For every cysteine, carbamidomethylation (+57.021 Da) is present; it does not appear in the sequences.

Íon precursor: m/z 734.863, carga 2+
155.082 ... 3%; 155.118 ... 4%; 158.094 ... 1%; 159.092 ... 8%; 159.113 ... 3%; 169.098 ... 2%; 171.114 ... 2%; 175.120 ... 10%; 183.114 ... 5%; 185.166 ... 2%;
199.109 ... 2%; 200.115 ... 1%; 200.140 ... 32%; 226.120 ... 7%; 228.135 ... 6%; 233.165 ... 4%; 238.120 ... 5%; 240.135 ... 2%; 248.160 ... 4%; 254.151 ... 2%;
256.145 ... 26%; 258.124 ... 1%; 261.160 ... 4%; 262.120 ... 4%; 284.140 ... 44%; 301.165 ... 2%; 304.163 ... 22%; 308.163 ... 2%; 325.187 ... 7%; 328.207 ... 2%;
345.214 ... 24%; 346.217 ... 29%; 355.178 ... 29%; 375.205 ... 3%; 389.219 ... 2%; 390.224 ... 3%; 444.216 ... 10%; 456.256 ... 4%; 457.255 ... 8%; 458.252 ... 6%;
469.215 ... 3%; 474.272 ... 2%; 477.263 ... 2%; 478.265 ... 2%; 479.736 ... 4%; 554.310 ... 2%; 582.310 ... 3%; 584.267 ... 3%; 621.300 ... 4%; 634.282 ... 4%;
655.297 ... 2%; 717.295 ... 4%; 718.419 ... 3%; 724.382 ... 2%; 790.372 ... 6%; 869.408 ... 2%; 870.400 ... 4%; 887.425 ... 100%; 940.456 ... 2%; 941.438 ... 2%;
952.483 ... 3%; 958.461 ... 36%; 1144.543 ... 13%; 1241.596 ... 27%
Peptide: NLPWAPGVNTDER
Confidence: 99%
Mods: none; Chemical formula: C64H97N19O21; Calculated mass: 1467.7106 Da; Cleavages seen: 8 of 12; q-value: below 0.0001; Residues the ladder does not order: N1-L2, G7-V8, N9-D11
Assigned peaks: 155.082 (internal PG); 158.094 (y1-NH3); 159.092 (imm. W); 169.098 (internal AP); 175.120 (y1); 200.140 (a2); 226.120 (internal APG); 228.135 (b2); 254.151 (internal PGV); 256.145 (internal PW-CO); 258.124 (internal WA); 284.140 (internal PW); 304.163 (y2); 308.163 (b3-NH3); 325.187 (b3); 355.178 (internal PWA); 444.216 (y8++); 479.736 (y9++); 554.310 (a5); 582.310 (b5); 584.267 (internal PGVNTD); 621.300 (y11++); 634.282 (y5); 790.372 (y7); 869.408 (y8-H2O); 870.400 (y8-NH3); 887.425 (y8); 940.456 (y9-H2O); 941.438 (y9-NH3); 958.461 (y9); 1144.543 (y10); 1241.596 (y11)

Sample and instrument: Taxon: Bombyx mori. Sample conditions: material: whole animal; time: pupa, day 3 post-pupation; stage: pupa. The digestion used trypsin. Measured on Orbitrap Exploris 480 (HCD).